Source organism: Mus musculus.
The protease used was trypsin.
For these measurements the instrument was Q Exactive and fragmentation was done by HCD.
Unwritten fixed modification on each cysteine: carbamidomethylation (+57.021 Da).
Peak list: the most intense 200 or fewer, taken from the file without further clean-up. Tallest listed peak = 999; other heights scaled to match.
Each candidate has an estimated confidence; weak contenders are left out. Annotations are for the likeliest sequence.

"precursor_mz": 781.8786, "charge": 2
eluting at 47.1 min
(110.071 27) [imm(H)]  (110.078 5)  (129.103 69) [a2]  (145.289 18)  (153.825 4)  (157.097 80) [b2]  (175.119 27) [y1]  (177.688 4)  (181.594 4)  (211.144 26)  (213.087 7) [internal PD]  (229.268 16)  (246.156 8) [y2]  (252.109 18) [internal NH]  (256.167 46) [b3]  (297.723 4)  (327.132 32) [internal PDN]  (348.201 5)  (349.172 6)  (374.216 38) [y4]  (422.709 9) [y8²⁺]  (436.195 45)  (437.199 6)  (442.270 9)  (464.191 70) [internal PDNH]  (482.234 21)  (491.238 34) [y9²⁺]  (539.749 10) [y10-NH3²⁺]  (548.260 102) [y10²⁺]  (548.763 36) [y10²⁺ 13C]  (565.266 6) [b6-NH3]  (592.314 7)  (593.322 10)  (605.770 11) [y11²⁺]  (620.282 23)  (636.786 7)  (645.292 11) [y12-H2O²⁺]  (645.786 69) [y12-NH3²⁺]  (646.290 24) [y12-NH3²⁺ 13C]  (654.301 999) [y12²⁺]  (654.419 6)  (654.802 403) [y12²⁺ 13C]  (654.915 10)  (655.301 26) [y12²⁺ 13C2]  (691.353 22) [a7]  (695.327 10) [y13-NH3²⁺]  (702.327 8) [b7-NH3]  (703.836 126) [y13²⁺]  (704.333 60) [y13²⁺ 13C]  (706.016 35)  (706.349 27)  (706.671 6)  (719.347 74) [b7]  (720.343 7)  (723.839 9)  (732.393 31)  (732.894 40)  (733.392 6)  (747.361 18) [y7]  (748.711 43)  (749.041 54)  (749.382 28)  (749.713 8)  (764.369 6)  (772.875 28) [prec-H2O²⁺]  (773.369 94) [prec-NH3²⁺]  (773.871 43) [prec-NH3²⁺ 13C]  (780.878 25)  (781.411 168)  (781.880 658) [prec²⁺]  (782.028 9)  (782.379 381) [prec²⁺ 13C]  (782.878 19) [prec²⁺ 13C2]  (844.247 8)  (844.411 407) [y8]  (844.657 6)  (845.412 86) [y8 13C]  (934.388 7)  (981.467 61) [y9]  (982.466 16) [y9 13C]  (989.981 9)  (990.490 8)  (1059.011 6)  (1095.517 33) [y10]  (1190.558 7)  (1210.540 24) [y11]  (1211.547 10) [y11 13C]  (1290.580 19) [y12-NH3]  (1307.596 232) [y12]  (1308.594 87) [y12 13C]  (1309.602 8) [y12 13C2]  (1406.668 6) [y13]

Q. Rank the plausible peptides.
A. GVVPDNHPNCVGAAR - confident

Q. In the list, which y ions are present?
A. y1, y2, y4, y7, y8, y9, y10, y11, y12 and y13.

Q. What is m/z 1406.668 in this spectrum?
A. Ion y13 is the peak at m/z 1406.668: the last 13 residues (VPDNHPNCVGAAR), charge 1+.

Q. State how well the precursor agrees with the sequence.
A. m/z (calc) = 781.8783; error = +0.4 ppm.

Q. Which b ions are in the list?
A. b2, b3 and b7.